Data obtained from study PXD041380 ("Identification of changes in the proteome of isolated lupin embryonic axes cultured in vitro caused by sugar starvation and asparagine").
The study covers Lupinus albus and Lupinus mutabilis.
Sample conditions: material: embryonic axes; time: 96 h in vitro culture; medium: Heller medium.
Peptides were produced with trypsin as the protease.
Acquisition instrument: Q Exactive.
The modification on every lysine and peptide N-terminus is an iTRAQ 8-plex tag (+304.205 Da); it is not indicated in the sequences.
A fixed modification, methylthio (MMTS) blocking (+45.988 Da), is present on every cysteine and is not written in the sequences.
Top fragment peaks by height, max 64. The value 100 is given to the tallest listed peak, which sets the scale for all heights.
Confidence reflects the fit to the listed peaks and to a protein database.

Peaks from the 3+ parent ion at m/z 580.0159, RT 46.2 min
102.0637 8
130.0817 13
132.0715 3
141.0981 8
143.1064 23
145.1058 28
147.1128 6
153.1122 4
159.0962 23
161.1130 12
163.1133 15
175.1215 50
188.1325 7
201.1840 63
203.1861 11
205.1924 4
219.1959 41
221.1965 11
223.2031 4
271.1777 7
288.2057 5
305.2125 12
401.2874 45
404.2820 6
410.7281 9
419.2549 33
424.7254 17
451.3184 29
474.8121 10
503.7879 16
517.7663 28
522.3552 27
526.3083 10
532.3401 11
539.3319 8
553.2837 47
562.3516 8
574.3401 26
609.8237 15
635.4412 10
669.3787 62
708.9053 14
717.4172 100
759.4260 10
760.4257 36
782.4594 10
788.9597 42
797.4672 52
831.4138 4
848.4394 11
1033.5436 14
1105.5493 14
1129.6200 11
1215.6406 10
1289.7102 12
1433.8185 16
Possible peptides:
1. NLEEKDIIR	99%
PTMs: only the fixed ones | Precursor mass error: +0.7 ppm | Explained intensity: 35% | Bonds covered: 7 of 8 | Observed mass: 1737.026 Da
Fragment ions:
- y1, 175.1215
- y2-NH3, 271.1777
- y2, 288.2057
- whole tag, 305.2125
- y3, 401.2874
- b1, 419.2549
- y5^2, 474.8121
- b2, 532.3401
- y6^2, 539.3319
- precursor-NH3^3, 574.3401
- b6^2, 669.3787
- b7-NH3^2, 717.4172
- b8^2, 782.4594
- b7-NH3, 1433.8185